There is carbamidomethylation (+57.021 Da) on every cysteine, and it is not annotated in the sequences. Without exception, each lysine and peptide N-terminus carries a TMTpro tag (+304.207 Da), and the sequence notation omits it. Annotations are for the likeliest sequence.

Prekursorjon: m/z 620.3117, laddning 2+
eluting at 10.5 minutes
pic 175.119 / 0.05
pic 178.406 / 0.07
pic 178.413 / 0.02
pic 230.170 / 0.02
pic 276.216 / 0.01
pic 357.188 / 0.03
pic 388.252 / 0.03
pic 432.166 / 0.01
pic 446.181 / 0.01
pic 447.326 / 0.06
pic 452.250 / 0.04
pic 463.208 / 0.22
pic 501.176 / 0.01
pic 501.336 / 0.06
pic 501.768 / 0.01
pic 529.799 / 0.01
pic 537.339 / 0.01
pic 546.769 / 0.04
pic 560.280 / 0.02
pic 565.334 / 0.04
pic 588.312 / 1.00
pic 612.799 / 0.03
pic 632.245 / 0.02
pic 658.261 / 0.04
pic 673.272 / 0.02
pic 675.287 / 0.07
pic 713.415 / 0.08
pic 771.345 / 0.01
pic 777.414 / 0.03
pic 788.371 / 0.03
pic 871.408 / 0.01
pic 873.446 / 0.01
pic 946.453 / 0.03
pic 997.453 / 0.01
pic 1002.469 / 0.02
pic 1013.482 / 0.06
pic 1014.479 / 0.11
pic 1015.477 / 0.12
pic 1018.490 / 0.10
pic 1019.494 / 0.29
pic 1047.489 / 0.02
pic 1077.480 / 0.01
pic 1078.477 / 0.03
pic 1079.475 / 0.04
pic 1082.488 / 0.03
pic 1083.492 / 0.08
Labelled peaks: {"y1": 175.119, "y3-NH3": 446.181, "b1": 452.250, "y3": 463.208, "b2-CH4SO": 501.336, "a2": 537.339, "b2": 565.334, "parent-CH4SO²⁺": 588.312, "y5-NH3": 658.261, "y5": 675.287, "b4-CH4SO": 713.415, "y6-NH3": 771.345, "b4": 777.414, "y6": 788.371, "b5-CH4SO": 873.446, "b6-H2O": 1047.489}
ID: M[Oxidation]IPDCQR
Estimated confidence: 0.98
Elemental formula: C44[13C]7H87N13[15N]2O16S2
Calculated monoisotopic mass: 1238.6072 Da
Error: +1.3 ppm
Intensity explained: 56%
Cleavages seen: 4 of 6
From protein: Tubulin-specific chaperone A (TBCA, O75347)
Observed mass: 1238.609 Da
Cleavage: one end was not made by the enzyme
Order not shown by the fragments: P3-D4, C5-Q6

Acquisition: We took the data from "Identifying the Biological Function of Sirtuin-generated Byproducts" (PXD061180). In terms of species, the sample is from Homo sapiens. Sample details: strain: HCT116; material: cell lysate; extract: soluble fraction after 48-58 °C heat gradient; multiplexed treatments: water control, O-acetyl-ADP-ribose, ADP-ribose, nicotinamide, NAD, AMP (1 mM each). The proteins underwent trypsin digestion. Fragment spectra were generated by HCD and measured on Orbitrap Fusion Lumos.